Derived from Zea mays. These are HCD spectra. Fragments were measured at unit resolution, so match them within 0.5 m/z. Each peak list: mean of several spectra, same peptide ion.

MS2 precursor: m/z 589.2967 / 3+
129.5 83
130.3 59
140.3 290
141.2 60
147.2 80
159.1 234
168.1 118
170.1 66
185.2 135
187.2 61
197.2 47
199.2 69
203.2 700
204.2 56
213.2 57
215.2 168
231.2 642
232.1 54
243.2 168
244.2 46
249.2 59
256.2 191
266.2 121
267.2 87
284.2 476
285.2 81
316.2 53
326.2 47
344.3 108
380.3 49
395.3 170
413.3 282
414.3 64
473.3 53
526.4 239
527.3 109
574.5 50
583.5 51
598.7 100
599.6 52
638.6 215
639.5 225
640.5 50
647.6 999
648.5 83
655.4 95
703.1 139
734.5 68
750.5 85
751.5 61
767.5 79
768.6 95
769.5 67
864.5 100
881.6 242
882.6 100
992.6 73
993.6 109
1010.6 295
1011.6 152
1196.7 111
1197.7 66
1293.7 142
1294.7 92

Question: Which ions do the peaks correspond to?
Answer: y1 +K = 147.2, y2 +H = 284.2, y3 +E = 413.3, y4 +I = 526.4, y5 +I = 639.5, y6 +Q = 767.5, y7 +N = 881.6, y8 +E = 1010.6, y9 +W = 1196.7, y9^2 = 598.7, y10 +P = 1293.7, y10^2 = 647.6, y12^2 +LE = 768.6, b2 +TE = 231.2, b3 +L = 344.3, b4 +E = 473.3, y2-H2O = 266.2, y3-H2O = 395.3, y6-NH3 = 750.5, y7-NH3 = 864.5, y8-H2O = 992.6, y8-NH3 = 993.6, y10-H2O^2 = 638.6, y11-H2O^2 = 703.1, b2-H2O = 213.2, b3-H2O = 326.2, a2 = 203.2, a3 = 316.2, precursor-H2O^3 = 583.5, imm. W = 159.1, y3 M+1 = 414.3, y4 M+1 = 527.3, y5 M+1 = 640.5, y7 M+1 = 882.6, y8 M+1 = 1011.6, y9 M+1 = 1197.7, y10 M+1 = 1294.7

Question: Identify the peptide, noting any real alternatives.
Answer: TELEPWENQIIEHK
Confidence in the match: 99%

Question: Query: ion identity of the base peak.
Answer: m/z 647.6 is due to y10^2, that is, the last 10 residues (PWENQIIEHK), charge 2+.

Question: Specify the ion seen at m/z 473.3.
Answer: m/z 473.3: b4, the first 4 residues (TELE), charge 1+.

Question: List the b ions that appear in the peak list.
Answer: b2, b3 and b4.

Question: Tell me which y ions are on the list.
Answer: y1, y2, y3, y4, y5, y6, y7, y8, y9, y10 and y12.